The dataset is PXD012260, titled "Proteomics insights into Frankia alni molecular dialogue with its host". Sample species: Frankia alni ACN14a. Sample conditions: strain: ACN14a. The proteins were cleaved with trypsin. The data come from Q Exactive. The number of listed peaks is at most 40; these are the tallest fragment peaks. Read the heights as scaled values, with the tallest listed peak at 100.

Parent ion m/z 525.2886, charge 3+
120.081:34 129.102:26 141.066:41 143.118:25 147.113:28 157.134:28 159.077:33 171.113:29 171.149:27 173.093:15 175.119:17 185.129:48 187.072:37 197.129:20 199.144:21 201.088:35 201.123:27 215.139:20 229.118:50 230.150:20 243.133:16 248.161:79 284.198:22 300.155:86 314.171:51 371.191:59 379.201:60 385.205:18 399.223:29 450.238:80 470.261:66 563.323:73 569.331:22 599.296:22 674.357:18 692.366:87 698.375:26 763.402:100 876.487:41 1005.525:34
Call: ADLAVVELAELAMTK (prob. 0.99)
Elemental formula: C69H120N16O23S
Monoisotopic mass: 1572.8433 Da
Precursor error: +0.4 ppm
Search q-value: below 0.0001
Protein: Uncharacterized protein (FRAAL1240, Q0RRB9)
Precursor neutral mass: 1572.844 Da
Residues the ladder does not order: A1-D2
Peak identities: 147.11 [y1 +K], 248.16 [y2 +T], 379.20 [y3 +M], 450.24 [y4 +A], 563.32 [y5 +L], 692.37 [y6 +E], 763.40 [y7 +A], 876.49 [y8 +L], 1005.53 [y9 +E], 187.07 [b2 +AD], 300.16 [b3 +L], 371.19 [b4 +A], 470.26 [b5 +V], 569.33 [b6 +V], 698.38 [b7 +E], 129.10 [y1-H2O], 230.15 [y2-H2O], 674.36 [y6-H2O], 159.08 [a2], 143.12 [AV-CO internal], 157.13 [LA-CO internal], 171.11 [AV internal], 171.15 [VV-CO internal], 173.09 [AE-CO internal], 185.13 [LA internal], 199.14 [VV internal], 201.09 [AE internal], 201.12 [DL-CO internal], 215.14 [EL-CO internal], 229.12 [DL internal], 243.13 [EL internal], 284.20 [LAV internal], 314.17 [ELA internal], 399.22 [DLAV internal]